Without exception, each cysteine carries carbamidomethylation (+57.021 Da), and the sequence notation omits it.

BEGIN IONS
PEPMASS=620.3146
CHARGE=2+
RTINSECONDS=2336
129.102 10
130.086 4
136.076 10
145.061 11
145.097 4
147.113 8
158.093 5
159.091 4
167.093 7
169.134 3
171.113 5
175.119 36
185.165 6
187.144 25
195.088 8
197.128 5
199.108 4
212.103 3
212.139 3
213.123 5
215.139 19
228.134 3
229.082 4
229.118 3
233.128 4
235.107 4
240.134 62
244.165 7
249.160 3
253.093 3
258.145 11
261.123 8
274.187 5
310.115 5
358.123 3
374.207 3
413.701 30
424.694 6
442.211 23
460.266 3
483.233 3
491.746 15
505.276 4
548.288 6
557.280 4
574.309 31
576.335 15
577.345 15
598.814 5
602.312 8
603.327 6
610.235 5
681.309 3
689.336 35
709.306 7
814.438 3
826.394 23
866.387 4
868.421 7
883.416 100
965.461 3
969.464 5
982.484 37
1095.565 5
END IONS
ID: (carb)-TLVGHDNWVR
Posterior probability: 0.99
Chemical formula: C54H82N18O16
Theoretical neutral mass: 1238.6156 Da
From protein: Platelet-activating factor acetylhydrolase IB subunit beta (PAFAH1B1, P43034)
What each peak is: 145.061 b1, 158.093 y1-NH3, 159.091 immonium W, 167.093 int GH-CO, 175.119 y1, 195.088 int GH, 240.134 b2-H2O, 253.093 int HD, 258.145 b2, 274.187 y2, 310.115 int GHD, 413.701 y6^2, 442.211 y7^2, 460.266 y3, 483.233 y8-NH3^2, 491.746 y8^2, 548.288 y9^2, 557.280 y4-NH3, 574.309 y4, 689.336 y5, 826.394 y6, 866.387 y7-NH3, 883.416 y7, 965.461 y8-NH3, 982.484 y8, 1095.565 y9

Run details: Organism: Homo sapiens. Experimental condition: clinical group: histologically normal; time: adult; material: monocytes; extract: basic reversed-phase peptide fractionation; method: basic reversed-phase fractionation, LTQ Orbitrap Elite; fraction: 09. MS2 fragmentation method: HCD.